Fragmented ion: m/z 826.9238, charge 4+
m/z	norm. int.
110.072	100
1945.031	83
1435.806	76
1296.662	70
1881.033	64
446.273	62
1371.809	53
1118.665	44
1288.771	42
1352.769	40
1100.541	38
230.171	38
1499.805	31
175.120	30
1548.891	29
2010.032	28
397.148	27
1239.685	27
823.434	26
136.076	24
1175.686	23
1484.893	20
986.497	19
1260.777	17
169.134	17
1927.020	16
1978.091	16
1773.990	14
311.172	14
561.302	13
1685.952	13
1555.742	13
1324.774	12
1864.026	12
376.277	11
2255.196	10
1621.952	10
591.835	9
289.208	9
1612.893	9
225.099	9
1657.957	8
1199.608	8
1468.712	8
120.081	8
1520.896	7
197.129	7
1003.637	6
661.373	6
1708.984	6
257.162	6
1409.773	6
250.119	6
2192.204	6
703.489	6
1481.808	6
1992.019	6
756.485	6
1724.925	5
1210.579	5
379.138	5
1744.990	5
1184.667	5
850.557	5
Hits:
  (+229.16)-SM(+15.99)K(+229.16)FVDGLM(+15.99)IHSGDPVNYYVDTAVR	0.99
PTMs: a TMT 6/10/11-plex tag on the N-terminus, oxidation on M2, a TMT 6/10/11-plex tag on K3 and oxidation on M9
Monoisotopic mass: 3303.6674 Da
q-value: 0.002
Species: Homo sapiens
Annotation:
* 175.12 = y1 +R
* 446.27 = y4 +TAV
* 561.30 = y5 +D
* 823.43 = y7 +YV
* 986.50 = y8 +Y
* 1100.54 = y9 +N
* 1199.61 = y10 +V
* 1296.66 = y11 +P
* 1468.71 = y13 +GD
* 1555.74 = y14 +S
* 591.84 = b6^2
* 1239.69 = b7 +G
* 1352.77 = b8 +L
* 1499.81 = b9 +M(+15.99)
* 1612.89 = b10 +I
* 257.16 = y2-NH3
* 1003.64 = b5-CH4SO
* 1118.67 = b6-CH4SO
* 1175.69 = b7-CH4SO
* 1288.77 = b8-CH4SO
* 1435.81 = b9-CH4SO
* 1481.81 = b9-H2O
* 1548.89 = b10-CH4SO
* 1685.95 = b11-CH4SO
* 1945.03 = b14-CH4SO
* 1992.02 = b14-NH3
* 2255.20 = b17-CH4SO
* 289.21 = a1
* 1324.77 = a8
* 169.13 = int(PV-CO)
* 197.13 = int(PV)
* 225.10 = int(HS)
* 311.17 = int(PVN)
* 397.15 = int(HSGD)
* 110.07 = imm(H)
* 120.08 = imm(F)
* 136.08 = imm(Y)
* 230.17 = tag ion

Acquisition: Species of origin: Homo sapiens. Conditions of this sample: strain: iPSC line with NKX2-1 GFP and SFTPC tdTomato reporters; material: iPSC-derived alveolar epithelial type 2 cells; genotype: doxycycline-inducible KRAS G12D in AAVS1; extract: whole proteome; tmt mix: doxycycline vs vehicle. Cleaved with trypsin. The mass spectrometer was Q Exactive HF-X. These are deconvoluted peaks, so an ion of higher charge, the precursor included, can appear at its 1+ m/z.